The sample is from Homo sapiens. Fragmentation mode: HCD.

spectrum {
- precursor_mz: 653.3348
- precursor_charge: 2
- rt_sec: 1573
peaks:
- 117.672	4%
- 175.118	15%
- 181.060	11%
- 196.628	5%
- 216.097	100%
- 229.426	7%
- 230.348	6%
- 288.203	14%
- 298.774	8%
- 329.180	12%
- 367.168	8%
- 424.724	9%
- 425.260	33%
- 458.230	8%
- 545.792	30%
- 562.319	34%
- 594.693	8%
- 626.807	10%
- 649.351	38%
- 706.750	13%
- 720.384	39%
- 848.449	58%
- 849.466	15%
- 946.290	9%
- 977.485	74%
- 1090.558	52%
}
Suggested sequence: SQIEQASHHLR [99%]
Error: -2.7 ppm
Share of listed intensity explained: 83%
Bonds covered: 9 of 10
Protein's organism: Homo sapiens
Measured neutral mass: 1304.655 Da
Residues whose order the peaks leave open: S1-Q2
Annotation: 216.097 b2, 977.485 y8, 848.449 y7, 1090.558 y9, 720.384 y6, 649.351 y5, 562.319 y4, 425.260 y3, 545.792 y9²⁺, 175.118 y1, 288.203 y2, 329.180 b3, 424.724 y7²⁺, 458.230 b4